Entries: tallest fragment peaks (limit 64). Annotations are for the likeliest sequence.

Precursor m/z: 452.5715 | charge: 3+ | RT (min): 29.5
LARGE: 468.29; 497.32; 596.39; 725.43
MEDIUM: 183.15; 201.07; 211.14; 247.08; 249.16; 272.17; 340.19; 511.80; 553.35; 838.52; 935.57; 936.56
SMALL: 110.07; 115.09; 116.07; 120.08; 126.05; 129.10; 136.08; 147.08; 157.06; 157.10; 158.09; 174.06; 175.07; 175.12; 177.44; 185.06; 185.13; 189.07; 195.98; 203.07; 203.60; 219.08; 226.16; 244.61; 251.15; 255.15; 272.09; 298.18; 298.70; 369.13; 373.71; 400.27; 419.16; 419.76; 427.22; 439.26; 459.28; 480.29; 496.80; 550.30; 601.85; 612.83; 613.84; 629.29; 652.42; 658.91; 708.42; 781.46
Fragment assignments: 175.12 y1 +R | 272.17 y2 +P | 400.27 y3 +K | 497.32 y4 +P | 249.16 y4++ | 596.39 y5 +V | 298.70 y5++ | 725.43 y6 +E | 838.52 y7 +L | 419.76 y7++ | 935.57 y8 +P | 468.29 y8++ | 511.80 y9++ +S | 247.08 b2 +[Acetyl]-M[Oxidation]G | 158.09 y1-NH3 | 255.15 y2-NH3 | 480.29 y4-NH3 | 459.28 y8-H2O++ | 219.08 a2 | 147.08 internal SS-CO | 157.06 internal SS-H2O | 175.07 internal SS | 183.15 internal PL-CO | 211.14 internal PL | 226.16 internal PK | 298.18 internal SPL | 340.19 internal PLE | 427.22 internal SPLE | 439.26 internal PLEV
Top candidate: [Acetyl]-M[Oxidation]GSSPLEVPKPR
Confidence: 99%
Other contenders: n/a
PTMs: acetylation on the N-terminus and oxidation on M1; Chemical formula: C58H98N16O19S; Species: Homo sapiens; Observed mass: 1354.693 Da; Order not shown by the fragments: M1-G2

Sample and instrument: organism=Homo sapiens. Peptides were produced with trypsin as the protease. Fragmentation by HCD.